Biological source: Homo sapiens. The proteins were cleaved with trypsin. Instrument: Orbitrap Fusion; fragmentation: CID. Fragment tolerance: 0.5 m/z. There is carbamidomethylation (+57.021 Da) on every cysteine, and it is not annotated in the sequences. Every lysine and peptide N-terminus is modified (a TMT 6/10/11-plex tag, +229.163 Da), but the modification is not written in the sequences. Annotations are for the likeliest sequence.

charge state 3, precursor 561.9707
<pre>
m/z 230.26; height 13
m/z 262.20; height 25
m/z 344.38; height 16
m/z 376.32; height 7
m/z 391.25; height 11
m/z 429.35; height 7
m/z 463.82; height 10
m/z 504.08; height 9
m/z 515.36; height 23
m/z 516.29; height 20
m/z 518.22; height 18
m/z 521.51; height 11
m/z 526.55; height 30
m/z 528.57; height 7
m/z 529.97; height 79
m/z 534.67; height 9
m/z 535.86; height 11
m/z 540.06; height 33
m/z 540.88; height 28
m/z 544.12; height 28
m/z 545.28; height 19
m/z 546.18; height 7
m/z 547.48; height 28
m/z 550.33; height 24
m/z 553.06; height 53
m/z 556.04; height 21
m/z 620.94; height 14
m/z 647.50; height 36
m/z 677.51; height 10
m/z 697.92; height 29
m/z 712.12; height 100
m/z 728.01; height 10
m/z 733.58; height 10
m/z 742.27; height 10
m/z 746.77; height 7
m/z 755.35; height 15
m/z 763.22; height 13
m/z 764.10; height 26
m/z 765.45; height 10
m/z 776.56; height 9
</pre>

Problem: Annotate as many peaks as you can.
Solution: [(712.12, "b(11)++"), (647.50, "b(10)++"), (262.20, "y(2)+"), (515.36, "b(3)+"), (556.04, "p-H2O+++"), (755.35, "b(12)++"), (620.94, "y(11)++"), (391.25, "y(3)+"), (677.51, "y(12)++"), (528.57, "y(9)-NH3++")]

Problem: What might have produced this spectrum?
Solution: TIAPQNAPRDESR (prob. 99%)

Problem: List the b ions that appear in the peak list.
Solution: b3, b10, b11 and b12.

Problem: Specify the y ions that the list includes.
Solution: y2, y3, y11 and y12.

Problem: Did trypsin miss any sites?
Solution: It contains 1, located after R9.